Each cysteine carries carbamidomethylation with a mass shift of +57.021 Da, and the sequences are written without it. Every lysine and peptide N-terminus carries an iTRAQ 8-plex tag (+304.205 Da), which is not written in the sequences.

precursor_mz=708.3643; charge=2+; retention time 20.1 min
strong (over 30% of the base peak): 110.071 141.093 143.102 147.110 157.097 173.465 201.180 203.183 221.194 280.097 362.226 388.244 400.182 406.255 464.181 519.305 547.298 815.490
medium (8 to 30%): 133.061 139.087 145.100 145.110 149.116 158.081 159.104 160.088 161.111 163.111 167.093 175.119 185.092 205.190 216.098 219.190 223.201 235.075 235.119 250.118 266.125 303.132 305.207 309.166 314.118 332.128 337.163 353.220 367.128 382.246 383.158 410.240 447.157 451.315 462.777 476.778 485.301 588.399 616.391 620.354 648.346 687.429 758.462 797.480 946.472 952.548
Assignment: TPIAAGHPSM[Oxidation]N (confident)
Calculated monoisotopic mass: 1414.7182 Da
Mass error: -2.9 ppm
Precursor neutral mass: 1414.714 Da
Order not shown by the fragments: P2-I3
Marked peaks: 110.07 (H immonium), 133.06 (y1), 216.10 (y2-64), 266.13 (internal AGH), 280.10 (y2), 314.12 (internal PSM[Oxidation]-18), 332.13 (internal PSM[Oxidation]), 337.16 (internal AAGH), 367.13 (y3), 400.18 (y4-64), 406.26 (b1), 410.24 (internal PIAAG), 447.16 (y4-17), 464.18 (y4), 476.78 (b7(2+)), 485.30 (b2-18), 547.30 (internal PIAAGH), 588.40 (a3), 616.39 (b3), 687.43 (b4), 758.46 (b5), 797.48 (b6-18), 815.49 (b6), 946.47 (y10-64), 952.55 (b7)

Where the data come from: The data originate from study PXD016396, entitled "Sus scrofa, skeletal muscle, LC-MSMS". The sample was sourced from Sus scrofa domesticus. Sample conditions: run type: fraction series; strain: Duroc x Landrace x Large White crossbred; material: longissimus dorsi skeletal muscle; multiplexed diets: control (1.31% lysine), lysine deficiency (0.83% lysine), lysine rescue, pooled reference; fraction: 12. The digestion used trypsin. Instrument and fragmentation method: Orbitrap Fusion, HCD.